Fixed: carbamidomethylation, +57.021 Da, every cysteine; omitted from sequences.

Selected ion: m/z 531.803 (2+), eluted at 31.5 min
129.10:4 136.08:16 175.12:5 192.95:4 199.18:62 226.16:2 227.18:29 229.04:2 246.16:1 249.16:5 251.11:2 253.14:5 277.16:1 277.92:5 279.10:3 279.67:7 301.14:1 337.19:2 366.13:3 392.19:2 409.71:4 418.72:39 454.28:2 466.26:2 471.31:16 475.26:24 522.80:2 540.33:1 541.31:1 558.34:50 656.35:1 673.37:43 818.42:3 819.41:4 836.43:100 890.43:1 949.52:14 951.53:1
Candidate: LLYDSPKAR (very strong)
Molecular formula: C48H79N13O14
Calculated mass: 1061.5869 Da
Explained intensity: 93%
From protein: MAP kinase-activated protein kinase 3 (MAPKAPK3, Q16644)
Location: 74-82
Neutral mass: 1061.591 Da
Peak assignments: imm. Y (136.08); y1 (175.12); a2 (199.18); int(PK) (226.16); b2 (227.18); y2 (246.16); int(LY-CO) (249.16); int(YD-CO) (251.11); int(LY) (277.16); int(YD) (279.10); y5^2 (279.67); y6^2 (337.19); int(YDS) (366.13); y7-H2O^2 (409.71); y7^2 (418.72); y4-NH3 (454.28); y8-H2O^2 (466.26); y4 (471.31); y8^2 (475.26); parent-H2O^2 (522.80); y5-NH3 (541.31); y5 (558.34); y6 (673.37); y7-H2O (818.42); y7 (836.43); y8 (949.52)

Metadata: This sample is of Homo sapiens origin. enzyme=trypsin. MS2 fragmentation method: HCD.